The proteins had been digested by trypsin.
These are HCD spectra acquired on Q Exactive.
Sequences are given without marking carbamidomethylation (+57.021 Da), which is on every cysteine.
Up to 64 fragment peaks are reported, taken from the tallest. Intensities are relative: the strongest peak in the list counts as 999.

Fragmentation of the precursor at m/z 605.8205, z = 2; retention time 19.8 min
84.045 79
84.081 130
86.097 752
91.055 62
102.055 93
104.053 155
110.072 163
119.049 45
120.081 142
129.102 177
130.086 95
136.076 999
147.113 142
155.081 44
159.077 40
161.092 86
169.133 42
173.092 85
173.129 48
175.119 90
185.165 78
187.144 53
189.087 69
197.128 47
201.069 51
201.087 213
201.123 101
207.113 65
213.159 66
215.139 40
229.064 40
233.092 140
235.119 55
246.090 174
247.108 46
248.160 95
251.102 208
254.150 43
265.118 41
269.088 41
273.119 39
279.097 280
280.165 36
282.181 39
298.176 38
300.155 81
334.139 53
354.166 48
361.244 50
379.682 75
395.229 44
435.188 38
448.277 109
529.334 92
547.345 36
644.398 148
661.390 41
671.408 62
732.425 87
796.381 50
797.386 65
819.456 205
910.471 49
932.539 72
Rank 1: YDISANVSTLK
Probability: 0.99
Modifications: none
Monoisotopic mass: 1209.6241 Da
Error: +1.9 ppm
Backbone bonds with an ion: 8 of 10
Observed mass: 1209.626 Da
Fragment matches: 136.08 -> immonium Y, 86.10 -> immonium L/I, 279.10 -> b2, 251.10 -> a2, 819.46 -> y8, 129.10 -> y1-H2O, 147.11 -> y1, 84.08 -> immonium K-NH3, 448.28 -> y4, 201.12 -> int(IS), 130.09 -> y1-NH3, 529.33 -> y5-H2O, 732.43 -> y7, 161.09 -> int(ST-CO), 932.54 -> y9, 189.09 -> int(ST), 187.14 -> int(TL-CO), 361.24 -> y3, 173.13 -> int(IS-CO), 197.13 -> int(TL-H2O), 661.39 -> y6, 159.08 -> int(SA), 215.14 -> int(TL), 273.12 -> int(SAN), 547.35 -> y5